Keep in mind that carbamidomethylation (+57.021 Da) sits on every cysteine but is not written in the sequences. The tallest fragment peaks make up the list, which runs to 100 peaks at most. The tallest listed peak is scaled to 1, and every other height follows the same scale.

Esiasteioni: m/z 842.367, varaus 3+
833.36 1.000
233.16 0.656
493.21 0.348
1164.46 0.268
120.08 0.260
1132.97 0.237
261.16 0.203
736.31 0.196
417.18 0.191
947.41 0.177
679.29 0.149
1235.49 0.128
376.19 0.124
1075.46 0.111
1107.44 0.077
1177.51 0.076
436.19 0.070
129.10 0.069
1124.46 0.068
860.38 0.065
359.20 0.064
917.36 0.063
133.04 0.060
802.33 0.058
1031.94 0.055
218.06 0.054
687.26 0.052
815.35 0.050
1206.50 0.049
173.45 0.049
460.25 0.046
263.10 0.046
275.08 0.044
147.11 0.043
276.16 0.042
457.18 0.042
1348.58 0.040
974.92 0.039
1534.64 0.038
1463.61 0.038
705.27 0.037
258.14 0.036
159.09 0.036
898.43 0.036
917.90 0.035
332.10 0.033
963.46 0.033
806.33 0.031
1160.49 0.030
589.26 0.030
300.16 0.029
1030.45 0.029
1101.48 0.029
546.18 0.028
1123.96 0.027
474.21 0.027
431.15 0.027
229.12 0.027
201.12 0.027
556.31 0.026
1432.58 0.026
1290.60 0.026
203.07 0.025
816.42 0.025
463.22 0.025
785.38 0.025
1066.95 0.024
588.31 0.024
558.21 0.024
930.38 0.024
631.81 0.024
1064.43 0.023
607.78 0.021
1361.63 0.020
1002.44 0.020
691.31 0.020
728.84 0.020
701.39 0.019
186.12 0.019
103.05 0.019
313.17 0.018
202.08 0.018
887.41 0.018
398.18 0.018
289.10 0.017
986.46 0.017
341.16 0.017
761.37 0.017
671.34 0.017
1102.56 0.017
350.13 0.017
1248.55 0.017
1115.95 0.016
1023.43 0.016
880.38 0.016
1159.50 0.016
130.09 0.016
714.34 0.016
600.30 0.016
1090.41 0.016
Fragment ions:
| m/z | ion |
|---|---|
| 833.36 | y7 |
| 233.16 | a2 |
| 493.21 | y4 |
| 1164.46 | y10 |
| 120.08 | immonium F |
| 1132.97 | y21++ |
| 261.16 | b2 |
| 736.31 | y6 |
| 417.18 | y7++ |
| 947.41 | y8 |
| 679.29 | y5 |
| 1235.49 | y11 |
| 376.19 | b3 |
| 1075.46 | y20++ |
| 1107.44 | y9 |
| 1177.51 | b11 |
| 436.19 | y3 |
| 129.10 | y1-H2O |
| 1124.46 | y21-NH3++ |
| 860.38 | y16++ |
| 133.04 | immonium C(cam) |
| 1031.94 | y19++ |
| 218.06 | int GC |
| 687.26 | int PGWGCE |
| 815.35 | y7-H2O |
| 1206.50 | y22++ |
| 263.10 | int FD |
| 275.08 | int CN |
| 147.11 | y1 |
| 276.16 | y2 |
| 1348.58 | y12 |
| 974.92 | y18++ |
| 1534.64 | y14 |
| 1463.61 | y13 |
| 258.14 | y2-H2O |
| 159.09 | immonium W |
| 917.90 | y17++ |
| 332.10 | int GCN |
| 806.33 | b7 |
| 1160.49 | b11-NH3 |
| 589.26 | b11++ |
| 300.16 | int ADL |
| 1123.96 | y21-H2O++ |
| 474.21 | y8++ |
| 431.15 | int DSNN |
| 229.12 | int DL |
| 201.12 | int DL-CO |
| 1290.60 | b12 |
| 203.07 | int DS |
| 463.22 | b4 |
| 1066.95 | y20-NH3++ |
| 558.21 | int PGWGC |
| 930.38 | y8-NH3 |
| 1361.63 | b13 |
| 691.31 | b6 |
| 186.12 | int GK |
| 202.08 | int SN |
| 398.18 | int PGWG |
| 289.10 | int AGC |
| 341.16 | int PGW |
| 350.13 | int FDS |
| 1023.43 | y19-NH3++ |
| 1159.50 | b11-H2O |
| 130.09 | y1-NH3 |
| 1090.41 | y9-NH3 |
Interpretation: LFDSNNDGKADLAGCNPGWGCEK
Conf.: very high
Formula: C105H157N31O38S2
Matched intensity: 86%
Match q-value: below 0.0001
Protein match: L-proline glycine betaine binding ABC transporter protein ProX (proX, A0AA86AIF1)
Residues: 150-172
Organism: Sulfurospirillum multivorans
Measured neutral mass: 2524.079 Da

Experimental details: The study covers Sulfurospirillum multivorans and Sulfurospirillum cavolei NBRC 109482. The sample: material: cells; extract: crude extract, short SDS gel cleanup. Protease: trypsin. Measured on Orbitrap Fusion (HCD).